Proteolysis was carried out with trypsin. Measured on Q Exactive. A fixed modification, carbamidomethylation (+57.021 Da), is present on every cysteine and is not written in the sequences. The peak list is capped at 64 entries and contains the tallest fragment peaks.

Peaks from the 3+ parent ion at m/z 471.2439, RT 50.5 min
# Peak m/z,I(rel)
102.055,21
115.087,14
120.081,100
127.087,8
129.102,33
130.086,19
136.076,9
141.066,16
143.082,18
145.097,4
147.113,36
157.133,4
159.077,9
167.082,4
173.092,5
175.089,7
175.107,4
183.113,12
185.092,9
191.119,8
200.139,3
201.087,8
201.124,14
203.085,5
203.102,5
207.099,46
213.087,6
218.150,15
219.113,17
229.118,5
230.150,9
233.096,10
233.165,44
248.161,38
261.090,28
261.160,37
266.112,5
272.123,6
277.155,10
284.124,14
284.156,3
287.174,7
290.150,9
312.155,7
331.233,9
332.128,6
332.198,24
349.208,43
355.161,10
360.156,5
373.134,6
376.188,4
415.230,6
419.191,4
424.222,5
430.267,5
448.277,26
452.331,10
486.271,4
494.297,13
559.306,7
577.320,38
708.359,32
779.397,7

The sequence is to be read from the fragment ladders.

The neutral mass is 1410.710 Da for the 3+ precursor at m/z 471.2439.

y-ion ladder, read starting at the C-terminus, from H2O plus a proton (19.018):
y1 147.113: +128.095 = K
y2 248.161: +101.048 = T
y3 349.208: +101.047 = T
y4 448.277: +99.069 = V
y5 577.320: +129.043 = E
y6 708.359: +131.039 = M
y7 779.397: +71.038 = A
Interval from the last y ion to the full peptide (MH+): 632.32 = a gap, not read here

The b series goes from the N-terminus, and its starting value is a proton (1.007):
b2 261.160: +260.153 = a mass that would fit F + L/I
b3 332.198: +71.038 = A

Across the two ladders, b 332.198 to the complement of y 779.397: 301.13 = a gap, not read here

So far the sequence reads {260.153}A{301.13}AMEVTTK, with masses in place of the unread parts.

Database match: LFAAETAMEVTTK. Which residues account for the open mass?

Gap 260.153 -> LF (260.152)
Gap 301.13 -> AET (301.127)
Calculated mass 1410.706 Da; observed 1410.710 Da.

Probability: 99%
Explained peaks: 120.081 Imm-F, 233.165 a2, 349.208 y3, 248.161 y2, 577.320 y5, 261.160 b2, 147.113 y1, 129.102 y1-H2O, 708.359 y6, 261.090 internal-ME, 448.277 y4, 332.198 b3, 102.055 Imm-E, 130.086 y1-NH3, 143.082 internal-AA, 219.113 internal-FA, 115.087 internal-AA-CO, 201.124 internal-VT, 183.113 internal-VT-H2O, 233.096 internal-ME-CO, 290.150 internal-FAA, 230.150 y2-H2O, 185.092 internal-TT-H2O, 201.087 internal-AE, 191.119 internal-FA-CO, 559.306 y5-H2O, 175.089 internal-AM-CO, 779.397 y7, 332.128 internal-AME, 272.123 internal-AAE, 203.102 internal-TT, 430.267 y4-H2O, 360.156 internal-MEV, 203.085 internal-AM, 173.092 internal-TA, 229.118 internal-EV, 145.097 internal-TA-CO, 175.107 y3++, 419.191 internal-FAAE